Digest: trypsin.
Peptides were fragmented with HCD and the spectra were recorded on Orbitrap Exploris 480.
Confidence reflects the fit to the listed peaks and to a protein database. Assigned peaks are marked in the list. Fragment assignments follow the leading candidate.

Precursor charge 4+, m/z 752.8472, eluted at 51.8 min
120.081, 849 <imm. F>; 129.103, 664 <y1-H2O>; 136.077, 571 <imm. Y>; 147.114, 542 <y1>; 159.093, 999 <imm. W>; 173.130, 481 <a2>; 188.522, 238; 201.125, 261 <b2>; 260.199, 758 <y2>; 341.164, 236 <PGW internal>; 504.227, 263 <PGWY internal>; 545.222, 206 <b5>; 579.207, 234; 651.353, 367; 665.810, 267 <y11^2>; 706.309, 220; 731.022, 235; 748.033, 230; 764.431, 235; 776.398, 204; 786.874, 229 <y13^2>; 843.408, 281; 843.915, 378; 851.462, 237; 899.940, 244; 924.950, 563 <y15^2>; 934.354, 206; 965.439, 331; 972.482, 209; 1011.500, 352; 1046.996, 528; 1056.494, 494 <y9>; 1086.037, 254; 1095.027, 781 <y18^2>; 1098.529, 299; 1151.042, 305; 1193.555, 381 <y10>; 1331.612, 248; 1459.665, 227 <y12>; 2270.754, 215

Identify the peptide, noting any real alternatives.
LSDDNFQPGWYLLEHHSNTSYEDLK
Probability: 0.99

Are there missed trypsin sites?
No, none.

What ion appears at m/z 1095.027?
m/z 1095.027 is y18^2: the last 18 residues (PGWYLLEHHSNTSYEDLK), charge 2+.